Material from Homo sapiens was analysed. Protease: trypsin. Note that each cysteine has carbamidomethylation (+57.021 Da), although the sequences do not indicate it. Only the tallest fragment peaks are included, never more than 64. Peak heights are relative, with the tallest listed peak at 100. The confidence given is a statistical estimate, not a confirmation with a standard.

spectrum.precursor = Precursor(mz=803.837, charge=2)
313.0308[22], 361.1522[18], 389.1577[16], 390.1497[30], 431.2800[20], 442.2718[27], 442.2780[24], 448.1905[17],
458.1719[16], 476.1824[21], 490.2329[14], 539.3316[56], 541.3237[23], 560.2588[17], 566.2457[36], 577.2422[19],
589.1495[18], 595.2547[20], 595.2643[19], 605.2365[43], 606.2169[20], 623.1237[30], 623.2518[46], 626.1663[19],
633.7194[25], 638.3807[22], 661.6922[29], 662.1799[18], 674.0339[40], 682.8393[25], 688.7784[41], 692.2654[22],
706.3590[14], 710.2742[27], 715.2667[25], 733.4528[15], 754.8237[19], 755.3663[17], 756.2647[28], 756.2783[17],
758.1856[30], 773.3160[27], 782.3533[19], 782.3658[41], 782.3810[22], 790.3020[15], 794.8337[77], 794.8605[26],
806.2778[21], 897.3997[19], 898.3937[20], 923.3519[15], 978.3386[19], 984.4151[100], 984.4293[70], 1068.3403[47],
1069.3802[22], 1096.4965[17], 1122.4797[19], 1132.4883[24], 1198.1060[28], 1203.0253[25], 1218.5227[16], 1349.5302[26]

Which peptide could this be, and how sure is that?
CVESFSDY[Phospho]PPLGR
Chance of being right: 99%

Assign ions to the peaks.
361.15,a3
442.28,y4
448.19,a4
458.17,b4-18
476.18,b4
539.33,y5
566.25,y9(2+)
595.25,a5
605.24,b5-18
623.25,b5
782.37,y6
794.83,prec-18(2+)
984.42,y8
1068.34,b8
1218.52,y10

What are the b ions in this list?
b4, b5 and b8.

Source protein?
Elongation factor 1-alpha 1 (EEF1A1, P68104), residues 411 to 423 (not unique: other genes encoding it, 1).

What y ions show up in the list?
y4, y5, y6, y8, y9 and y10.

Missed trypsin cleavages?
No.